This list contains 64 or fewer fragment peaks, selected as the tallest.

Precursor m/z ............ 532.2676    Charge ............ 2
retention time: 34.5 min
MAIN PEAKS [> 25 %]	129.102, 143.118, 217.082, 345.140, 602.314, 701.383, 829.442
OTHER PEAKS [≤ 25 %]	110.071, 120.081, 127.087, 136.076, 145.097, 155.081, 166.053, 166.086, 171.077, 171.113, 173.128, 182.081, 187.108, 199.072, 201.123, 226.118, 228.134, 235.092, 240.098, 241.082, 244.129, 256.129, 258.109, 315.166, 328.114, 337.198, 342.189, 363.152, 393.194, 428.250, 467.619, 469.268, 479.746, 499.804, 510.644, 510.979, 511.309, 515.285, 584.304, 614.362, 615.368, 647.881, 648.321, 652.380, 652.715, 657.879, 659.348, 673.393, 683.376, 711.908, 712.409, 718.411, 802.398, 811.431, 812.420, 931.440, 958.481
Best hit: KDALSSVQES
Reliability: 0.99
Other contenders: -
Modified residues: none; Theoretical neutral mass: 1062.5193 Da; Mass error: +1.2 ppm; Intensity explained: 57%; Bonds covered: 8 of 9; From protein: Apolipoprotein C-III (APOC3, P02656); Residues: 44-53; Species: Homo sapiens; Measured neutral mass: 1062.521 Da; Stretches of unproven order: K1-D2
Peak annotations: 173.13 [internal-LS-CO], 187.11 [internal-SV], 201.12 [internal-LS], 217.08 [y2-H2O], 226.12 [b2-H2O], 228.13 [internal-VQ], 235.09 [y2], 240.10 [internal-QE-H2O], 244.13 [b2], 258.11 [internal-QE], 315.17 [b3], 342.19 [b7-H2O++], 345.14 [y3-H2O], 363.15 [y3], 428.25 [b4], 479.75 [b9++], 515.29 [b5], 584.30 [b6-H2O], 602.31 [b6], 673.39 [a7], 683.38 [b7-H2O], 701.38 [b7], 802.40 [y8-H2O], 811.43 [b8-H2O], 812.42 [b8-NH3], 829.44 [b8], 958.48 [b9]

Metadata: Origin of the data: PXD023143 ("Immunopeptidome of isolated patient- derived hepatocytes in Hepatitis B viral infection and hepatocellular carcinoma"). Sample from Homo sapiens. Measurement was carried out with no protease digestion. Fragmentation was carried out by HCD, with Orbitrap Fusion Lumos as the instrument.